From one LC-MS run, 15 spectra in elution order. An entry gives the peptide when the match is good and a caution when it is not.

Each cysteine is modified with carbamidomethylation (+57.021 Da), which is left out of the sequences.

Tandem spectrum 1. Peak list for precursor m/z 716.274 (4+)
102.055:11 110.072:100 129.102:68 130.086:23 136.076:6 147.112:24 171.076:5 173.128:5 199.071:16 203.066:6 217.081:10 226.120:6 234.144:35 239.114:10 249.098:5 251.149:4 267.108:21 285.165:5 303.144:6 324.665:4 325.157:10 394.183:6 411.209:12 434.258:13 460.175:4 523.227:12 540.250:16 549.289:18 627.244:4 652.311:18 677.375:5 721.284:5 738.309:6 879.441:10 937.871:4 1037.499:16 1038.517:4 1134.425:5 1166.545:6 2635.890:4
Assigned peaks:
147.112 → y1
234.144 → y2
434.258 → y4
549.289 → y5
677.375 → y6
879.441 → y8
1037.499 → y10
1166.545 → y11
652.311 → y12++
285.165 → b2
129.102 → y1-H2O
130.086 → y1-NH3
325.157 → b3-NH3
411.209 → b4-H3PO4
540.250 → b5-H3PO4
199.071 → internal DT-H2O
203.066 → internal SD
217.081 → internal DT
239.114 → internal HE-CO
249.098 → internal HE-H2O
251.149 → internal IH
267.108 → internal HE
102.055 → imm E
110.072 → imm H
ID: QRGS(ph)ET(ph)DTDS(ph)EIHESASDKDSLSK
Reliability: toss-up, 45%
Competing matches: QRGS(ph)ETDT(ph)DS(ph)EIHESASDKDSLSK (long shot, 30%); QRGS(ph)ET(ph)DT(ph)DSEIHESASDKDSLSK (long shot, 20%)
The doubt is over which residue is modified.
Neutral mass: 2861.067 Da

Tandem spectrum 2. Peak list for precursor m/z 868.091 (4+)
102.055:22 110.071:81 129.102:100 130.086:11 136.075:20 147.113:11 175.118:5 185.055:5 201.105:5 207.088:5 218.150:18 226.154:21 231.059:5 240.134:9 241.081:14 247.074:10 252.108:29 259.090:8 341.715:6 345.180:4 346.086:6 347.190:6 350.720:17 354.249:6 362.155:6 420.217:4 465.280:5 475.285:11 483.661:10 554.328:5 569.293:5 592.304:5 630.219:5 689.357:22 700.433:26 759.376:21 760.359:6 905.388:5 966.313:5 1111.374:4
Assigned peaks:
147.113 → y1
218.150 → y2
347.190 → y3
475.285 → y4
700.433 → y6
350.720 → y6++
905.388 → y16++
252.108 → b2
129.102 → y1-H2O
130.086 → y1-NH3
341.715 → y6-H2O++
362.155 → b3-H2O
966.313 → b9-H3PO4
483.661 → b9-H3PO4++
226.154 → internal PK
231.059 → internal DD
241.081 → internal EE-H2O
247.074 → internal MD
259.090 → internal EE
346.086 → internal DDD
354.249 → internal PKK
554.328 → internal PKKEA
630.219 → internal PMDGND
102.055 → imm E
110.071 → imm H
136.075 → imm Y
ID: HNQGDS(ph)DDDVEETHPMDGNDSDYDPKKEAK isolated at M+1
Reliability: very likely, 85%
Competing matches: something unlisted (long shot, 15%)
Backbone bonds with an ion: 7 of 29; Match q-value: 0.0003; Neutral mass: 3468.335 Da (M+1 peak)

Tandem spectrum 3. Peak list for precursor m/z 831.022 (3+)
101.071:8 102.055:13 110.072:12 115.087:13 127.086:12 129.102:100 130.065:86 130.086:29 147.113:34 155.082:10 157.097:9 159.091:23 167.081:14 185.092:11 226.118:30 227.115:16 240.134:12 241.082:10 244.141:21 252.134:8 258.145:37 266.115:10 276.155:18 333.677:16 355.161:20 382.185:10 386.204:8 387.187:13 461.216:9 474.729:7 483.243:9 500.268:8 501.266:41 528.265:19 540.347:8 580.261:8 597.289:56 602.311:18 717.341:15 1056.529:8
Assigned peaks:
147.113 → y1
276.155 → y2
501.266 → y4
602.311 → y5
717.341 → y6
1056.529 → y9
244.141 → b2
528.265 → b4
129.102 → y1-H2O
130.086 → y1-NH3
258.145 → y2-H2O
386.204 → y3-H2O
387.187 → y3-NH3
227.115 → b2-NH3
597.289 → b5-H3PO4
157.097 → internal PS-CO
167.081 → internal PS-H2O
185.092 → internal PS
226.118 → internal PQ
355.161 → internal PQE
101.071 → imm Q
102.055 → imm E
110.072 → imm H
159.091 → imm W
ID: SRFHS(ph)PSTTWS(ph)PNKDTPQEK isolated at M+1
Reliability: likely, 65%
Competing matches: SRFHS(ph)PSTT(ph)WSPNKDTPQEK isolated at M+1 (long shot, 10%); SRFHS(ph)PS(ph)TTWSPNKDTPQEK isolated at M+1 (long shot, 5%); something unlisted (long shot, 20%)
The doubt is over which residue is modified.
Neutral mass: 2490.044 Da (M+1 peak)

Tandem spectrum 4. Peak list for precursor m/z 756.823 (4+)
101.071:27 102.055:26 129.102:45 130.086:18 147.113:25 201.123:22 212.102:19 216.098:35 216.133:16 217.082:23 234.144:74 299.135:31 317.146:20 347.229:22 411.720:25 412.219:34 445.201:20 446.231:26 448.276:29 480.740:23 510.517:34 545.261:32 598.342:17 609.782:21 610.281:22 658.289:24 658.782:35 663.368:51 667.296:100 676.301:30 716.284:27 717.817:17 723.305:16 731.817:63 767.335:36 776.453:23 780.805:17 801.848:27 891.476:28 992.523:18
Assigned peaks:
147.113 → y1
234.144 → y2
347.229 → y3
448.276 → y4
663.368 → y6
776.453 → y7
891.476 → y8
992.523 → y9
598.342 → b5
411.720 → b7++
510.517 → b12+++
129.102 → y1-H2O
130.086 → y1-NH3
216.133 → y2-H2O
446.231 → b8-H3PO4++
716.284 → b12-H3PO4++
780.805 → b13-H3PO4++
201.123 → internal LS
216.098 → internal SQ
217.082 → internal TD
299.135 → internal SQT-H2O
317.146 → internal SQT
101.071 → imm Q
102.055 → imm E
412.219 → b7++ 13C
ID: RGLRDSHS(ph)S(ph)EEDEASSQTDLSQTISK isolated at M+1
Reliability: toss-up, 55%
Competing matches: RGLRDS(ph)HSS(ph)EEDEASSQTDLSQTISK isolated at M+1 (long shot, 20%); RGLRDSHS(ph)SEEDEAS(ph)SQTDLSQTISK isolated at M+1 (long shot, 5%); RGLRDSHS(ph)SEEDEASS(ph)QTDLSQTISK isolated at M+1 (long shot, 5%); something unlisted (long shot, 15%)
The doubt is over which residue is modified.
Neutral mass: 3023.263 Da (M+1 peak)

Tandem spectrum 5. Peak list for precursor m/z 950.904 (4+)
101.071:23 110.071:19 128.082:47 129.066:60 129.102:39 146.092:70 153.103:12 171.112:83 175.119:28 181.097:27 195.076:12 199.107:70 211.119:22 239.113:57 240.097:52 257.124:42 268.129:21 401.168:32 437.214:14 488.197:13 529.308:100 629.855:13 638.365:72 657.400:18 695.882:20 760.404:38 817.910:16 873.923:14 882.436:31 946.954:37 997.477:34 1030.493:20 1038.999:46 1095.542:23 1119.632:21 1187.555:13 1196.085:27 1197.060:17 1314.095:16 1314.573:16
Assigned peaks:
175.119 → y1
529.308 → y5
657.400 → y6
1119.632 → y10
638.365 → y11++
695.882 → y12++
760.404 → y13++
817.910 → y14++
882.436 → y15++
946.954 → y16++
997.477 → y17++
257.124 → b2
629.855 → y11-NH3++
873.923 → y15-NH3++
1038.999 → y18-H3PO4++
1095.542 → y19-H3PO4++
1196.085 → y21-H3PO4++
239.113 → b2-H2O
240.097 → b2-NH3
437.214 → b4-H3PO4
101.071 → a1
171.112 → internal PT-CO
181.097 → internal PT-H2O
199.107 → internal PT
401.168 → internal PTSD
488.197 → internal PTSDS
110.071 → imm H
ID: QQPT(ph)PTSDSSSDSNLT(ph)TEEDEDRPEVHKPISGR isolated at M+1
Reliability: long shot, 30%
Competing matches: QQPTPTS(ph)DSSSDSNLT(ph)TEEDEDRPEVHKPISGR isolated at M+1 (long shot, 10%); QQPTPTSDS(ph)SSDSNLT(ph)TEEDEDRPEVHKPISGR isolated at M+1 (long shot, 10%); QQPTPTSDSS(ph)SDSNLT(ph)TEEDEDRPEVHKPISGR isolated at M+1 (long shot, 10%); something unlisted (toss-up, 40%)
The doubt is over which residue is modified.
Neutral mass: 3799.587 Da (M+1 peak)

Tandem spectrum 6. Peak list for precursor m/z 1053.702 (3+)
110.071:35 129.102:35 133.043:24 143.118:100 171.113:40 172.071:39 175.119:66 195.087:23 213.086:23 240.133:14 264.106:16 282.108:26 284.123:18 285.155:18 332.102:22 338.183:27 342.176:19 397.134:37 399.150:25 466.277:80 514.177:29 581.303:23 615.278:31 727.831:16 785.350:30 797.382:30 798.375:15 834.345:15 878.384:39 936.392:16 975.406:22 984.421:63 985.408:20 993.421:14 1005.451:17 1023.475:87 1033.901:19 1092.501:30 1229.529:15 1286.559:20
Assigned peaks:
175.119 → y1
338.183 → y2
466.277 → y3
581.303 → y4
797.382 → y6
1023.475 → y8
171.113 → b2
285.155 → b3
342.176 → b4
1092.501 → y9-H3PO4
615.278 → y10-H3PO4++
834.345 → y14-H3PO4++
143.118 → a2
172.071 → internal NG
195.087 → internal GH
213.086 → internal PD
284.123 → internal PDA
332.102 → internal NGC
399.150 → internal DPDA
514.177 → internal PDADD
110.071 → imm H
133.043 → imm C(cam)
ID: GLNGCDS(ph)PDPDADDS(ph)VGHS(ph)PESEDKYR
Reliability: very likely, 85%
Competing matches: something unlisted (long shot, 15%)
Backbone bonds with an ion: 9 of 26; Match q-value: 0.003; Neutral mass: 3158.084 Da

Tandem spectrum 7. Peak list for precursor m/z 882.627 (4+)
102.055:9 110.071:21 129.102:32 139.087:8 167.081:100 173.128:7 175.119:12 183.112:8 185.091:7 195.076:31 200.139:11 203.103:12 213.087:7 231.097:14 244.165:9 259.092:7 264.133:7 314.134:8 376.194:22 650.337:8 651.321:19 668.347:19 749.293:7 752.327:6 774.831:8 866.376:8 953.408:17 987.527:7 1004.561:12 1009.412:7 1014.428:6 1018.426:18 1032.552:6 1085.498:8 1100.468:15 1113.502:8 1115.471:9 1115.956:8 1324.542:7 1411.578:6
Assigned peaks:
175.119 → y1
376.194 → y3
752.327 → y6
866.376 → y7
953.408 → y8
1100.468 → y9
1324.542 → y11
1411.578 → y12
774.831 → y13++
1018.426 → y18++
1009.412 → y18-H2O++
668.347 → b6-H3PO4
749.293 → b6-NH3
1014.428 → b9-NH3
1032.552 → b10-H3PO4
1113.502 → b10-NH3
200.139 → a2
110.071 → imm H
ID: QVQSRS(ph)PPAVPS(ph)PPSSTDHSSHFSNFNDNSR isolated at M+1
Reliability: likely, 65%
Competing matches: QVQS(ph)RSPPAVPS(ph)PPSSTDHSSHFSNFNDNSR isolated at M+1 (long shot, 15%); something unlisted (long shot, 20%)
The doubt is over which residue is modified.
Neutral mass: 3526.479 Da (M+1 peak)

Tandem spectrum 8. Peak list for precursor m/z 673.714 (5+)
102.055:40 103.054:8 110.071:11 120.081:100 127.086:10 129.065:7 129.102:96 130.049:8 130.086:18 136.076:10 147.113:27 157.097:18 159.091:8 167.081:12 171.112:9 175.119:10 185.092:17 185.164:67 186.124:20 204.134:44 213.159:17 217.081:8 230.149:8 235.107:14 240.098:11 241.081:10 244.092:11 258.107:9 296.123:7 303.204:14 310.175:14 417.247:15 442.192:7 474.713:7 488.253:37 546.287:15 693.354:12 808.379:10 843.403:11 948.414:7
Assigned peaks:
147.113 → y1
204.134 → y2
303.204 → y3
417.247 → y4
546.287 → y5
693.354 → y6
808.379 → y7
213.159 → b2
129.102 → y1-H2O
130.086 → y1-NH3
186.124 → y2-H2O
185.164 → a2
157.097 → internal VG
217.081 → internal ES
230.149 → internal TK
240.098 → internal EQ-H2O
244.092 → internal EN
258.107 → internal EQ
102.055 → imm E
120.081 → imm F
136.076 → imm Y
ID: VLPS(ph)EQESTKKPYRIESDEEEDFENVGK isolated at M+2
Reliability: long shot, 25%
Competing matches: VLPSEQESTKKPYRIES(ph)DEEEDFENVGK isolated at M+2 (long shot, 25%); VLPSEQES(ph)TKKPYRIESDEEEDFENVGK isolated at M+2 (long shot, 20%); VLPSEQEST(ph)KKPYRIESDEEEDFENVGK isolated at M+2 (long shot, 10%); something unlisted (long shot, 20%)
The doubt is over which residue is modified.
Neutral mass: 3363.534 Da (M+2 peak)

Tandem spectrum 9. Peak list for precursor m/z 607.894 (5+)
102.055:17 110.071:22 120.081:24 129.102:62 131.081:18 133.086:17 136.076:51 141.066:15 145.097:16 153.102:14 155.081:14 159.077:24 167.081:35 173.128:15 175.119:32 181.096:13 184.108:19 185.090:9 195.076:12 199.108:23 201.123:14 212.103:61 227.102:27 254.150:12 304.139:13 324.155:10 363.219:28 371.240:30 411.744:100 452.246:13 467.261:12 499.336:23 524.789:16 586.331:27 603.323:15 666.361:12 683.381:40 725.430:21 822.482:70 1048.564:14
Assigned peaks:
175.119 → y1
371.240 → y3
499.336 → y4
725.430 → y6
363.219 → y6++
822.482 → y7
411.744 → y7++
524.789 → y9++
159.077 → b2
467.261 → y8-H2O++
141.066 → b2-H2O
254.150 → b3-H2O
131.081 → a2
173.128 → internal SL-CO
184.108 → internal PN-CO
199.108 → internal PE-CO
201.123 → internal SL
212.103 → internal PN
227.102 → internal PE
324.155 → internal PEP
452.246 → internal PPEK
102.055 → imm E
ID: ASLGTGTAS(ph)PRTSLEVS(ph)PNPEPPEKPVR isolated at M+1
Reliability: toss-up, 40%
Competing matches: ASLGTGT(ph)ASPRTSLEVS(ph)PNPEPPEKPVR isolated at M+1 (long shot, 10%); ASLGTGTASPRTS(ph)LEVS(ph)PNPEPPEKPVR isolated at M+1 (long shot, 5%); ASLGT(ph)GTASPRTSLEVS(ph)PNPEPPEKPVR isolated at M+1 (long shot, 5%); something unlisted (toss-up, 40%)
The doubt is over which residue is modified.
Neutral mass: 3034.434 Da (M+1 peak)

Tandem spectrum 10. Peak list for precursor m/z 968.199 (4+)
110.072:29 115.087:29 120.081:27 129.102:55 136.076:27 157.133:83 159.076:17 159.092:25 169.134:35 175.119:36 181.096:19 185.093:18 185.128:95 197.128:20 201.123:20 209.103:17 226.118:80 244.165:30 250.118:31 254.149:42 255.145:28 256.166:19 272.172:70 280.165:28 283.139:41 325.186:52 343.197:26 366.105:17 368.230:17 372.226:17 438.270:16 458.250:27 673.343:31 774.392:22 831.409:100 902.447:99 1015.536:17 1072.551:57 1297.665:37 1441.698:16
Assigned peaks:
175.119 → y1
272.172 → y2
458.250 → y3
673.343 → y5
774.392 → y6
831.409 → y7
902.447 → y8
1015.536 → y9
1072.551 → y10
1297.665 → y12
185.128 → b2
256.166 → b3
343.197 → b4
255.145 → y2-NH3
325.186 → b4-H2O
438.270 → b5-H2O
157.133 → a2
159.076 → internal AS
169.134 → internal PV-CO
185.093 → internal SP
197.128 → internal PV
201.123 → internal SI
226.118 → internal PQ
254.149 → internal PVG
283.139 → internal PQG
110.072 → imm H
120.081 → imm F
136.076 → imm Y
159.092 → imm W
ID: ALASIYS(ph)PDHSSNNFSSSPSTPVGSPQGLAGTSQWPR isolated at M+2
Reliability: long shot, 30%
Competing matches: ALASIYSPDHSSNNFSSS(ph)PSTPVGSPQGLAGTSQWPR isolated at M+2 (long shot, 20%); ALASIYSPDHSSNNFSSSPST(ph)PVGSPQGLAGTSQWPR isolated at M+2 (long shot, 5%); ALASIYSPDHSS(ph)NNFSSSPSTPVGSPQGLAGTSQWPR isolated at M+2 (long shot, 5%); something unlisted (toss-up, 40%)
The doubt is over which residue is modified.
Neutral mass: 3868.767 Da (M+2 peak)

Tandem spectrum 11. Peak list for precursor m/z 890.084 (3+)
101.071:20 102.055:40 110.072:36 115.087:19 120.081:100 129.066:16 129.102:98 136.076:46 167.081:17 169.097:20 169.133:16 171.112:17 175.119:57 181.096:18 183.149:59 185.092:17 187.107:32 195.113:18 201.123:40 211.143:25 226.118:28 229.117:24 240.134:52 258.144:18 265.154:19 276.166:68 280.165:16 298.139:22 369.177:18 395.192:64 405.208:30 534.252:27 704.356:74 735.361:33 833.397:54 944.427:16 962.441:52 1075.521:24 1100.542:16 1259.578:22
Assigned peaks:
175.119 → y1
276.166 → y2
405.208 → y3
534.252 → y4
704.356 → y6
833.397 → y7
962.441 → y8
1075.521 → y9
258.144 → b2
1100.542 → b9
944.427 → y8-H2O
1259.578 → y11-H3PO4
735.361 → y13-H3PO4++
240.134 → b2-H2O
369.177 → b3-H2O
185.092 → b3-H2O++
102.055 → a1
171.112 → internal GL
183.149 → internal PL-CO
201.123 → internal DL-CO
211.143 → internal PL
229.117 → internal DL
ID: EKEKDLDLEPLS(ph)DLEEGLEETR isolated at M+1
Reliability: near certain, 99%
Backbone bonds with an ion: 10 of 21; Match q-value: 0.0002; Neutral mass: 2667.230 Da (M+1 peak)

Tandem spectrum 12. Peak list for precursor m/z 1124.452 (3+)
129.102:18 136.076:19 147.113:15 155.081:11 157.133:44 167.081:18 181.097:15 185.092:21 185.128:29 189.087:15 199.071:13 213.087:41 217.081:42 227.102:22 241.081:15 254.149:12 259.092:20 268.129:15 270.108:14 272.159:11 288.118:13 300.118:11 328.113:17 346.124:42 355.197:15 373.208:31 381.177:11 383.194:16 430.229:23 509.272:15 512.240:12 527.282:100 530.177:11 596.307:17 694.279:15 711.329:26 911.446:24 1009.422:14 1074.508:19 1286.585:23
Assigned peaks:
147.113 → y1
373.208 → y3
430.229 → y4
527.282 → y5
694.279 → y6
1009.422 → y9
185.128 → b2
272.159 → b3
129.102 → y1-H2O
355.197 → y3-H2O
509.272 → y5-H2O
596.307 → y6-H3PO4
711.329 → y7-H3PO4
911.446 → y9-H3PO4
1074.508 → y10-H3PO4
1286.585 → y12-H3PO4
254.149 → b3-H2O
383.194 → b4-H2O
157.133 → a2
155.081 → internal PG
167.081 → internal SP-H2O
185.092 → internal SP
189.087 → internal SE-CO
199.071 → internal SE-H2O
213.087 → internal PD
217.081 → internal SE
227.102 → internal PE
241.081 → internal EE-H2O
259.092 → internal EE
270.108 → internal ADT-H2O
288.118 → internal ADT
328.113 → internal SEE-H2O
346.124 → internal SEE
381.177 → internal PGPE
136.076 → imm Y
ID: ALSEEMADTLEEGSASPTS(ph)PDYSLDS(ph)PGPEK isolated at M+1
Reliability: toss-up, 40%
Competing matches: ALSEEMADTLEEGSAS(ph)PTSPDYSLDS(ph)PGPEK isolated at M+1 (long shot, 25%); ALSEEMADT(ph)LEEGSASPTSPDYSLDS(ph)PGPEK isolated at M+1 (long shot, 5%); ALSEEMADTLEEGSASPT(ph)SPDYSLDS(ph)PGPEK isolated at M+1 (long shot, 5%); something unlisted (long shot, 25%)
The doubt is over which residue is modified.
Neutral mass: 3370.334 Da (M+1 peak)

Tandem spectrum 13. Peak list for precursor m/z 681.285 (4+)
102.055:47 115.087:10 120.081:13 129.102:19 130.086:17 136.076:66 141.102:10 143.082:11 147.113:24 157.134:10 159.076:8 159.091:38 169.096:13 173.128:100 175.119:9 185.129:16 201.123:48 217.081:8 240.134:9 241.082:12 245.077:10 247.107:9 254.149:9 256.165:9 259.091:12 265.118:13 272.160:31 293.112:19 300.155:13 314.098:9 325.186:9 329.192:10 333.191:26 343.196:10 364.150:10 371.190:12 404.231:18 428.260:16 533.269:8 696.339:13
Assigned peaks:
147.113 → y1
333.191 → y2
404.231 → y3
533.269 → y4
696.339 → y5
201.123 → b2
272.160 → b3
343.196 → b4
129.102 → y1-H2O
130.086 → y1-NH3
254.149 → b3-H2O
325.186 → b4-H2O
173.128 → a2
115.087 → internal AA-CO
143.082 → internal AA
157.134 → internal LA-CO
185.129 → internal LA
217.081 → internal DE-CO
241.082 → internal EE-H2O
245.077 → internal DE
256.165 → internal LAA
259.091 → internal EE
265.118 → internal EY-CO
293.112 → internal EY
300.155 → internal ALD
364.150 → internal YEA
371.190 → internal AALD
102.055 → imm E
136.076 → imm Y
159.091 → imm W
ID: SLAALDALNT(ph)DDENDEEEYEAWK isolated at M+1
Reliability: very likely, 85%
Competing matches: something unlisted (long shot, 15%)
Backbone bonds with an ion: 8 of 22; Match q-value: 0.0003; Neutral mass: 2721.111 Da (M+1 peak)

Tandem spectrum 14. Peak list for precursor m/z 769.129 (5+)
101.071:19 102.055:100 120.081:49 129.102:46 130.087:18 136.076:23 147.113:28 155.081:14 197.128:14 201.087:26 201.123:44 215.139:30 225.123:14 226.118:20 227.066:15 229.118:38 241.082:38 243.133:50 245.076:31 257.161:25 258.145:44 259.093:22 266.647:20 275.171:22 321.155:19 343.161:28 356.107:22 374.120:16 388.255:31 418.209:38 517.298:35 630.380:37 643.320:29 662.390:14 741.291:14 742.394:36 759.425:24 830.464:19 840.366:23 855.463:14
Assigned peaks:
147.113 → y1
275.171 → y2
388.255 → y3
517.298 → y4
630.380 → y5
759.425 → y6
830.464 → y7
229.118 → b2
343.161 → b3
129.102 → y1-H2O
130.087 → y1-NH3
257.161 → y2-H2O
258.145 → y2-NH3
742.394 → y6-NH3
201.123 → a2
226.118 → internal GAP
356.107 → internal DEE-H2O
374.120 → internal DEE
101.071 → imm Q
102.055 → imm E
ID: VENMDIS(ph)DEEEGGAPPPGS(ph)PQVLEEDEAELELQK isolated at M+1
Reliability: very likely, 90%
Backbone bonds with an ion: 9 of 33; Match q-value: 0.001; Neutral mass: 3840.609 Da (M+1 peak)

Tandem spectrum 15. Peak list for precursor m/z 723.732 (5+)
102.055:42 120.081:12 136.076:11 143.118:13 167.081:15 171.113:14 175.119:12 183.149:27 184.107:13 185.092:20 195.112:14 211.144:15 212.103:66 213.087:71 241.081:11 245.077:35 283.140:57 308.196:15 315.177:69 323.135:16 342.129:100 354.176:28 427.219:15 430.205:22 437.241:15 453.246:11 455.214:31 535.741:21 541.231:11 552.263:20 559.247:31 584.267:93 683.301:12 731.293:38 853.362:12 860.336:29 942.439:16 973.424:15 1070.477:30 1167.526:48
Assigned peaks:
175.119 → y1
171.113 → b2
942.439 → b9
315.177 → y3-H3PO4
430.205 → y4-H3PO4
559.247 → y5-H3PO4
731.293 → y7-H3PO4
860.336 → y8-H3PO4
973.424 → y9-H3PO4
1070.477 → y10-H3PO4
535.741 → y10-H3PO4++
1167.526 → y11-H3PO4
584.267 → y11-H3PO4++
143.118 → a2
283.140 → internal PNA
308.196 → internal IPP
342.129 → internal PDE
354.176 → internal PNAA
437.241 → internal EIPP
453.246 → internal PNAAV
455.214 → internal PDEI
552.263 → internal PDEIP
102.055 → imm E
ID: LGLGIDEDEVAAEEPNAAVPDEIPPLEGDEDAS(ph)R isolated at M+2
Reliability: very likely, 85%
Competing matches: something unlisted (long shot, 15%)
Backbone bonds with an ion: 3 of 33; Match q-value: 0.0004; Neutral mass: 3613.624 Da (M+2 peak)

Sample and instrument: The analysed material came from Homo sapiens. Recorded for this sample: health: multiple myeloma; strain: MM.1S; extract: phosphopeptide enrichment (Fe3+-IMAC). The sample was digested using trypsin. Recorded with HCD fragmentation (instrument: Q Exactive Plus).